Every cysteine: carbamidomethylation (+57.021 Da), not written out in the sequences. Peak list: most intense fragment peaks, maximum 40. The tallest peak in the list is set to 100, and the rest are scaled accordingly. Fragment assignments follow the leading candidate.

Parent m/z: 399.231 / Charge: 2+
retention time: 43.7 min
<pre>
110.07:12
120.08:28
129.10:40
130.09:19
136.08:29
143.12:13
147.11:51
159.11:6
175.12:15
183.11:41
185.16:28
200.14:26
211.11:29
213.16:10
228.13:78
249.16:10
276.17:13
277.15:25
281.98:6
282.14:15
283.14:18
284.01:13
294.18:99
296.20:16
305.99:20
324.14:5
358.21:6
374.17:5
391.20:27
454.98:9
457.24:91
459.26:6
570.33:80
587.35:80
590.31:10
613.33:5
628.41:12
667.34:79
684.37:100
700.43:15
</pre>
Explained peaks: 147.11 [y1 +K], 294.18 [y2 +F], 457.24 [y3 +Y], 570.33 [y4 +I], 684.37 [y5 +N], 228.13 [b2 +LN], 129.10 [y1-18], 130.09 [y1-17], 276.17 [y2-18], 277.15 [y2-17], 667.34 [y5-17], 211.11 [b2-17], 200.14 [a2], 391.20 [internal-NIY], 120.08 [immonium F], 136.08 [immonium Y]
Proposed sequence: LNIYFK
Confidence: 0.99
Mods: none
Chemical formula: C40H60N8O9
Share of listed intensity explained: 68%
Bond coverage: 5 of 5
Protein match: Ceramide synthase 1 (CERS1, P27544)
Protein positions: 221-226
Organism: Homo sapiens
Observed mass: 796.447 Da
Order not fixed by the main ion series: none

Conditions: Species: Homo sapiens. Digestion: trypsin. Fragmentation technique: HCD.